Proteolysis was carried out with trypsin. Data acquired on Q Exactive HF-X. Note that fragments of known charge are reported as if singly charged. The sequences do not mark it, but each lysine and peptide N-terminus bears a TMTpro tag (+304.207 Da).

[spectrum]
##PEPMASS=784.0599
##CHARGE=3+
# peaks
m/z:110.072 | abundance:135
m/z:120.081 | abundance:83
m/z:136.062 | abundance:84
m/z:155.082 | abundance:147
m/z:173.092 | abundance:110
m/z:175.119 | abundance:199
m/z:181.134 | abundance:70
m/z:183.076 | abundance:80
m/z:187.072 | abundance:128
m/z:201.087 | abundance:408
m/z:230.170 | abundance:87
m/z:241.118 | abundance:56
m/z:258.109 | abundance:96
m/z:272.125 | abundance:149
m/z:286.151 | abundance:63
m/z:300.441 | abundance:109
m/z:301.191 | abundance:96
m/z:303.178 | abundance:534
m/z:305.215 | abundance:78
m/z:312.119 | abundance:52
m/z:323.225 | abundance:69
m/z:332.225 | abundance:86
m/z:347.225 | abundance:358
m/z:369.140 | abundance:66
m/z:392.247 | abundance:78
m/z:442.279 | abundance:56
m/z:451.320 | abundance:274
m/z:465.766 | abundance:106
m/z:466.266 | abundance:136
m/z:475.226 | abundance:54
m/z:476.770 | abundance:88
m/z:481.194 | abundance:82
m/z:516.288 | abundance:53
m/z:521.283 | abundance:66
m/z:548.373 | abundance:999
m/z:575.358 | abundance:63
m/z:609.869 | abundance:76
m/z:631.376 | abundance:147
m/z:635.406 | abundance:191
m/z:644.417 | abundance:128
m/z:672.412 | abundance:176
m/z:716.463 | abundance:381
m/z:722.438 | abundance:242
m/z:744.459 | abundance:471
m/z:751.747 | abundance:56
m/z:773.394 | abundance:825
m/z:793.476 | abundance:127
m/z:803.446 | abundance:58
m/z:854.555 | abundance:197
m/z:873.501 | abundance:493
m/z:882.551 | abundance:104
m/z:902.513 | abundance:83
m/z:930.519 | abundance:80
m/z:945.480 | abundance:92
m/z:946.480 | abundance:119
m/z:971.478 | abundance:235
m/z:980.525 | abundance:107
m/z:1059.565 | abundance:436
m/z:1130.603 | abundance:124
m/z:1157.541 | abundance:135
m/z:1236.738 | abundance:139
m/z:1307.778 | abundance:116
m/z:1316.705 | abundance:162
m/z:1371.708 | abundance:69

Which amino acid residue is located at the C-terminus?
The residue is lysine (K).

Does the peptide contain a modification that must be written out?
Yes. Present: phosphorylation on S4.

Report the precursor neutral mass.
The expression (m/z − 1.00728) × 3 evaluates to 2349.158 Da.

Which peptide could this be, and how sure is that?
SLGS(ph)LEGEAEAEASSPK (confident)

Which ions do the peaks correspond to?
  451.320 y1
  548.373 y2
  635.406 y3
  722.438 y4
  793.476 y5
  392.247 b1
  971.478 b6
  1157.541 b8
  631.376 b4-98
  744.459 b5-98
  873.501 b6-98
  930.519 b7-98
  1059.565 b8-98
  1130.603 b9-98
  258.109 int. GEA
  272.125 int. AEA
  305.215 cleaved tag

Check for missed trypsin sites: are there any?
Count: 0.